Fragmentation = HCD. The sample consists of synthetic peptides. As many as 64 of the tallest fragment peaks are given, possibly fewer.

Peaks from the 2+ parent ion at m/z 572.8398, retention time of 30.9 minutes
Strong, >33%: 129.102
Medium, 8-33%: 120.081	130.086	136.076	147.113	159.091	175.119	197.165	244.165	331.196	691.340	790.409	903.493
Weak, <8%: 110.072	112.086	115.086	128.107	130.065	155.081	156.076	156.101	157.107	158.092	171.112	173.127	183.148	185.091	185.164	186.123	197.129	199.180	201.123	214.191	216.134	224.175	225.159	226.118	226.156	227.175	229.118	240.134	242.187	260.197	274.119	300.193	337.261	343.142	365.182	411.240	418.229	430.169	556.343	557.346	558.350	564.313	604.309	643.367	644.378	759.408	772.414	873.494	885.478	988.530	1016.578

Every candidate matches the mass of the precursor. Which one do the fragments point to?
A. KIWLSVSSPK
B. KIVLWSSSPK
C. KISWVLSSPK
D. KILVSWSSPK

Option D, KILVSWSSPK.

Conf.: 99%
What each peak is: 147.113 -> y(1), 244.165 -> y(2), 331.196 -> y(3), 418.229 -> y(4), 604.309 -> y(5), 691.340 -> y(6), 790.409 -> y(7), 903.493 -> y(8), 1016.578 -> y(9), 242.187 -> b(2), 129.102 -> y(1)-H2O, 130.086 -> y(1)-NH3, 226.156 -> y(2)-H2O, 885.478 -> y(8)-H2O, 224.175 -> b(2)-H2O, 225.159 -> b(2)-NH3, 337.261 -> b(3)-H2O, 214.191 -> a(2), 300.193 -> internal LVS, 159.091 -> immonium W